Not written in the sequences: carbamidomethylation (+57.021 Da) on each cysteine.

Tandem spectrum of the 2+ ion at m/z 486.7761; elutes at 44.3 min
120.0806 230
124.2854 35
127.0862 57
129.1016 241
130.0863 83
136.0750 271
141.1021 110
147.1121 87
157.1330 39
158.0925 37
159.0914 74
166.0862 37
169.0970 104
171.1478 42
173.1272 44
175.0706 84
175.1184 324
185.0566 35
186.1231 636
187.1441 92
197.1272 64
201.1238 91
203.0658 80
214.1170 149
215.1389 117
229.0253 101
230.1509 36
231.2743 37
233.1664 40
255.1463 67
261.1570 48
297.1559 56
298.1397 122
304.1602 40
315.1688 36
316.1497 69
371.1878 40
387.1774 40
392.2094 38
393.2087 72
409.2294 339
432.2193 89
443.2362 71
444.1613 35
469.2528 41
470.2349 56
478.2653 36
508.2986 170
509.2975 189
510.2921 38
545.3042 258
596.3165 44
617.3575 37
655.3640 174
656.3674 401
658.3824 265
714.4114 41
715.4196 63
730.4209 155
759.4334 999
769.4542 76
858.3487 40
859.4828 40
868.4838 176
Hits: {"NVTLLQER": "99%"}
Modifications: none; Chemical formula: C41H73N13O14; Monoisotopic mass: 971.5400 Da; Precursor mass error: -2.4 ppm; Intensity explained: 39%; Bonds covered: 6 of 7; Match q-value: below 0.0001; Protein match: Melanoma-associated antigen D4 (MAGED4, Q96JG8); Neutral mass: 971.538 Da
Peak assignments: y(1) = 175.1184; y(2) = 304.1602; y(3) = 432.2193; y(4) = 545.3042; y(5) = 658.3824; y(6) = 759.4334; b(2) = 214.1170; b(3) = 315.1688; y(1)-NH3 = 158.0925; b(3)-H2O = 297.1559; b(3)-NH3 = 298.1397; a(2) = 186.1231; precursor-NH3 2+ = 478.2653
Another precursor seems to contribute: DSLFVPHR/2 at m/z 485.76, with b(2) = 203.0658; b(3) = 316.1497; y(3) = 409.2294; y(4) = 508.2986; y(5) = 655.3640

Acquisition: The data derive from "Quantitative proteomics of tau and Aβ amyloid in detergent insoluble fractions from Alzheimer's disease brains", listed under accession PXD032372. Organism(s): Homo sapiens. Sarkosyl-insoluble pellets from frontal cortex of Alzheimer's disease brains were analysed by quantitative proteomics to measure amyloid-beta and tau peptides and their modifications. All runs are from AD brains; there is no control group. The sample: material: frontal cortex; clinical group: Alzheimer's disease. Protease for the digest: trypsin. Fragment spectra were generated by HCD and measured on Orbitrap Eclipse.